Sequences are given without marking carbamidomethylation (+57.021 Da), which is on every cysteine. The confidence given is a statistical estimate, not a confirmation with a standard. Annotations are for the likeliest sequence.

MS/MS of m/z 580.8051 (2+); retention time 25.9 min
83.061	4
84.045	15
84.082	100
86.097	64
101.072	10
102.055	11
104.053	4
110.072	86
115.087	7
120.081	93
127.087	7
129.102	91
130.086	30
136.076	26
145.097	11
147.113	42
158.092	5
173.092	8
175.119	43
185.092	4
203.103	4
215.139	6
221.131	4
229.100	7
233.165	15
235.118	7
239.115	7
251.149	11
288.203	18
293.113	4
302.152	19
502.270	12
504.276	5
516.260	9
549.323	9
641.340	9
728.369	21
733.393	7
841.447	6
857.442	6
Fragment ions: 84.082 is Imm-K-NH3, 86.097 is Imm-L/I, 110.072 is Imm-H, 120.081 is Imm-F, 129.102 is y1-H2O, 130.086 is y1-NH3, 145.097 is a2, 147.113 is y1, 173.092 is b2, 302.152 is b3-H2O, 502.270 is b5-H2O, 504.276 is y5, 641.340 is y6, 728.369 is b7, 841.447 is y8
Candidates:
  ATFISHANTAK, 99%
Mods: none
Monoisotopic mass: 1159.5986 Da
Precursor mass error: -2.5 ppm
Explained intensity: 71%
Backbone bonds with an ion: 6 of 10
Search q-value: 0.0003
Residues the ladder does not order: A1-T2, I4-S5, N8-A10

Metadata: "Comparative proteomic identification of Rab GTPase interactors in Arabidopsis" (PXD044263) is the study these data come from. Organism(s): Arabidopsis thaliana. Recorded for this sample: strain: Col-0; material: roots; treatment: naphthyl acetic acid; dose: 5 µM; time: 3 days after treatment (17 days growth); medium: 0.3x Murashige and Skoog, 1% sucrose, liquid; extract: anti-GFP co-immunoprecipitation of crosslinked microsomes. The digestion used trypsin. Run on Q Exactive.